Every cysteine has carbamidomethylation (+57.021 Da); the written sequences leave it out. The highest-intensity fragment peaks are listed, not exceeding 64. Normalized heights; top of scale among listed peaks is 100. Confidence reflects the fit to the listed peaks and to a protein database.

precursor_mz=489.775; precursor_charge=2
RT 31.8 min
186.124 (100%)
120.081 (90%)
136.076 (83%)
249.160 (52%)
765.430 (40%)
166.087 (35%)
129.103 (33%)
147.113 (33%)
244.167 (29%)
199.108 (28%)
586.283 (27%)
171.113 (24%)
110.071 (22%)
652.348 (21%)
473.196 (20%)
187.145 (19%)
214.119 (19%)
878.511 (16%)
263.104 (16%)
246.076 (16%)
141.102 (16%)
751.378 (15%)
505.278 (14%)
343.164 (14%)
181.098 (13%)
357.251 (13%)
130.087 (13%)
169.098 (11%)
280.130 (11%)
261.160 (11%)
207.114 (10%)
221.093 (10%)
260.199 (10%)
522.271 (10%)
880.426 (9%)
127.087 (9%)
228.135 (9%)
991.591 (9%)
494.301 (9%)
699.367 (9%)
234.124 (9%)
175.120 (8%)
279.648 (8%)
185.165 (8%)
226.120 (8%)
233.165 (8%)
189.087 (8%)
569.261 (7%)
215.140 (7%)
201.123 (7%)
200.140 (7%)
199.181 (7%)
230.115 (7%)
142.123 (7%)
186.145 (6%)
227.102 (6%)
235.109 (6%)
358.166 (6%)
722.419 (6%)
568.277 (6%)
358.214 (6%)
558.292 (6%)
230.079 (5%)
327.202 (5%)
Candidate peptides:
* NVLFFNPK	secure, 99%
PTMs: none; Backbone bonds with an ion: 5 of 7; Order not fixed by the main ion series: N1-V2, F5-N6
Peak assignments: 120.081 = F immonium, 129.103 = y1-H2O, 130.087 = y1-NH3, 147.113 = y1, 186.124 = a2, 214.119 = b2, 244.167 = y2, 327.202 = b3, 505.278 = y4, 522.271 = LFFN internal, 652.348 = y5, 765.430 = y6
Looks chimeric with: YIPTLGVEVHPLK/3 at m/z 489.29, with 260.199 = y2, 357.251 = y3, 722.419 = y6, 878.511 = y8, 991.591 = y9

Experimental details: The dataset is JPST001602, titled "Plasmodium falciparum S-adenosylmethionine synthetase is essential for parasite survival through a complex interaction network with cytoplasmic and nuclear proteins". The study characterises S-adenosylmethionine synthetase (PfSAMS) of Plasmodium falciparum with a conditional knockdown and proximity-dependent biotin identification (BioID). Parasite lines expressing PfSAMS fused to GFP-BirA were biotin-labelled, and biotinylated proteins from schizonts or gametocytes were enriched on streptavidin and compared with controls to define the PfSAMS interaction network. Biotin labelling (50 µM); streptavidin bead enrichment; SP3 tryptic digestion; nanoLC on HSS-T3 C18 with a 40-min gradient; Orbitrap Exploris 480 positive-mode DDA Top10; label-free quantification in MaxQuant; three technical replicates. Digestion enzyme: trypsin. Acquired with HCD fragmentation.